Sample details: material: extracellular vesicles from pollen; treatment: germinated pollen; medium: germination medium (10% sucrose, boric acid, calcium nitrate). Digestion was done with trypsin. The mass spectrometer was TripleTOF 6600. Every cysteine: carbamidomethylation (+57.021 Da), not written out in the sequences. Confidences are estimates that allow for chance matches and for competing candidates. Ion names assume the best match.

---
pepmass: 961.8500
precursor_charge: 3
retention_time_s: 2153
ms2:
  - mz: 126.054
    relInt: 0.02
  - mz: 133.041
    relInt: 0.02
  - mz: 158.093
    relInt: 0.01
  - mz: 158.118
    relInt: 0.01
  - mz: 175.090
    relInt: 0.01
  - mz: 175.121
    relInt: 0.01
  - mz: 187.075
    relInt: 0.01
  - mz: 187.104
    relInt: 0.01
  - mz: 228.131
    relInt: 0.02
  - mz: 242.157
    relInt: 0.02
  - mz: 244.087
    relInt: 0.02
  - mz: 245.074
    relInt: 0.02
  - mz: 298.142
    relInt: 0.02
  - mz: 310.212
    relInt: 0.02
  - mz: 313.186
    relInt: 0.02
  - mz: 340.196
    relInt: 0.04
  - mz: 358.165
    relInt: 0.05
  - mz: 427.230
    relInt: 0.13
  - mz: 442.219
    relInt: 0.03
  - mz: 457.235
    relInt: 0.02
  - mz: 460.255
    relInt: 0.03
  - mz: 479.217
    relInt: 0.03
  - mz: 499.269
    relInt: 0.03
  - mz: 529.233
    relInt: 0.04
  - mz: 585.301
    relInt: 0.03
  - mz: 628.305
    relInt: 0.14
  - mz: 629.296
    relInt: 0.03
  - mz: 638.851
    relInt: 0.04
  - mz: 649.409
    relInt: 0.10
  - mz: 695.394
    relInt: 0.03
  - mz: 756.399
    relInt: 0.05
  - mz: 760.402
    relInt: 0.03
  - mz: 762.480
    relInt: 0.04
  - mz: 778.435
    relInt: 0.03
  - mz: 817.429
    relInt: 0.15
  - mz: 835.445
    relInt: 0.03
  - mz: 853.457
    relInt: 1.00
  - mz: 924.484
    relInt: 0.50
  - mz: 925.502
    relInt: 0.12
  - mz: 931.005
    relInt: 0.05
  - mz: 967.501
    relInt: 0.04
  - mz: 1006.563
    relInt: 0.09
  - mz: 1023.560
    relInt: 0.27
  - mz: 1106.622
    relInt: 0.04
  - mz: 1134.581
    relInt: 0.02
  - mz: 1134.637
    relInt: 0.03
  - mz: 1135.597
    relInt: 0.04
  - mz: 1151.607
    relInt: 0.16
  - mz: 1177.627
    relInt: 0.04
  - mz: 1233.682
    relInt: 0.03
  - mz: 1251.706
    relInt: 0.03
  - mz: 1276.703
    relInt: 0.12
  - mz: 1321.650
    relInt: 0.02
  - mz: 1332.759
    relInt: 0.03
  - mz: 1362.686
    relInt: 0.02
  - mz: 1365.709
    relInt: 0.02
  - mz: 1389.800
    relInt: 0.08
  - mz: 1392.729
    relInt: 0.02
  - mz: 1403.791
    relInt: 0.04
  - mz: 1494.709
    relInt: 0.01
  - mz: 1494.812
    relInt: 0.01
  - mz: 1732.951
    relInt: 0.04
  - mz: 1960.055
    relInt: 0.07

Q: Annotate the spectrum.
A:
  175.121 y1
  460.255 y4
  756.399 y7
  853.457 y8
  427.230 y8^2
  924.484 y9
  1023.560 y10
  1151.607 y11
  1365.709 y13
  313.186 b4
  499.269 b5
  628.305 b6
  967.501 b9
  1177.627 b11
  1276.703 b12
  638.851 b12^2
  1389.800 b13
  695.394 b13^2
  817.429 b15^2
  1732.951 b16
  931.005 b17^2
  1960.055 b18
  158.093 y1-17
  835.445 y8-18
  1134.581 y11-17
  1233.682 y12-17
  310.212 internal PLV
  340.196 internal PNK

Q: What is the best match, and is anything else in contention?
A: AAVAWEPNKPLVIEDVQVAPPQAGEVR [near certain]

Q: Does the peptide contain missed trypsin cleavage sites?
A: The peptide contains none.

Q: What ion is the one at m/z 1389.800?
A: The ion observed at m/z 1389.800 is b13. It represents the first 13 residues (AAVAWEPNKPLVI), charge 1+.